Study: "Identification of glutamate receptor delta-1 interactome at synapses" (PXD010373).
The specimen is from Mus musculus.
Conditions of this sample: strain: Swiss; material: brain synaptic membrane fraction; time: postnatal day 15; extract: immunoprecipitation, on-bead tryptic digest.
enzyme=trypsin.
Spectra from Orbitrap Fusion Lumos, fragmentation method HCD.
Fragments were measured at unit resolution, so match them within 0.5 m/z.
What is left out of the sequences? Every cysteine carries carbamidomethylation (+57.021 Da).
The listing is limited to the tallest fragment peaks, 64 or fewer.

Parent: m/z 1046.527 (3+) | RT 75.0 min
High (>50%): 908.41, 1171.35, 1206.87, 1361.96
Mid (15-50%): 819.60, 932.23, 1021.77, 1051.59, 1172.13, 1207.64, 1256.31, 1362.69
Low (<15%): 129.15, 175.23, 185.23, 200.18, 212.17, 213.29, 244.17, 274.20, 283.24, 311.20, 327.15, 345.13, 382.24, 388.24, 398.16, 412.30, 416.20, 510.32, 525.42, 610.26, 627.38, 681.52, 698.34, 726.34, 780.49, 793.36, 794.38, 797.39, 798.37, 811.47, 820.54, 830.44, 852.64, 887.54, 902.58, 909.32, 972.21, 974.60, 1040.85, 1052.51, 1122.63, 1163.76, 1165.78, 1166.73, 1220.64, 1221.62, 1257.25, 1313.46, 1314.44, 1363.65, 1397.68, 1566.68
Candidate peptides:
- TDGAAPNVAPSDVGGGGGTNRELTITWAPLSR (fairly confident, 90%)
Mods: none | Calculated mass: 3136.5538 Da | Share of listed intensity explained: 65% | Backbone bonds with an ion: 13 of 31 | From protein: Contactin-1 (Cntn1, P12960) | Species: Mus musculus | Precursor neutral mass: 3136.559 Da | Order not shown by the fragments: T1-D2, S11-D12, G14-I25, T26-S31
Annotated peaks: 1171.35 is y23²⁺; 1361.96 is y27²⁺; 908.41 is y27³⁺; 1206.87 is y24²⁺; 932.23 is y28³⁺; 1256.31 is y25²⁺; 1021.77 is y20²⁺; 416.20 is b5; 398.16 is b5-H2O; 1397.68 is y28²⁺; 1040.85 is parent-H2O³⁺; 1313.46 is y26²⁺; 726.34 is b8; 345.13 is b4; 972.21 is y19²⁺; 797.39 is b9; 327.15 is b4-H2O; 244.17 is y2-H2O; 974.60 is y30³⁺; 274.20 is b3; 798.37 is b9 iso1; 1122.63 is y22²⁺; 681.52 is y20³⁺; 610.26 is b7-NH3; 627.38 is b7; 525.42 is y5-H2O; 175.23 is y1; 830.44 is y7; 698.34 is a8